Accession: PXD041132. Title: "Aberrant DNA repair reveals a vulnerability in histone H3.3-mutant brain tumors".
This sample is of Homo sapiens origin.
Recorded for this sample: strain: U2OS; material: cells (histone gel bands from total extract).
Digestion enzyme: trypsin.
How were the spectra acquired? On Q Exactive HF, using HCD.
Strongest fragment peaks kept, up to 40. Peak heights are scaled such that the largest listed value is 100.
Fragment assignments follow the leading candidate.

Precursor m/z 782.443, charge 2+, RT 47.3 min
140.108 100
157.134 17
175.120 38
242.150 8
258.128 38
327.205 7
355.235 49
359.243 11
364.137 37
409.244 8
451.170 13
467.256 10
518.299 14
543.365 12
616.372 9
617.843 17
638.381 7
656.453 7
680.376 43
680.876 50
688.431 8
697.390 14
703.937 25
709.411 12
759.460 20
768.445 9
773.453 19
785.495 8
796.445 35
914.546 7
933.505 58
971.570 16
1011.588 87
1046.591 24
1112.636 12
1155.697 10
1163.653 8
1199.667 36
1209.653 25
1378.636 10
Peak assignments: 175.120: y1; 638.381: y5; 709.411: y6; 796.445: y7; 933.505: y8; 467.256: y8^2; 1046.591: y9; 1209.653: y10; 697.390: y11^2; 355.235: b3; 518.299: b4; 768.445: b6; 327.205: NVL internal
Candidates, best first:
* GLK[+56.0262]YIHSANVLHR | 0.90
Modifications: propionylation on K3
Matched intensity: 32%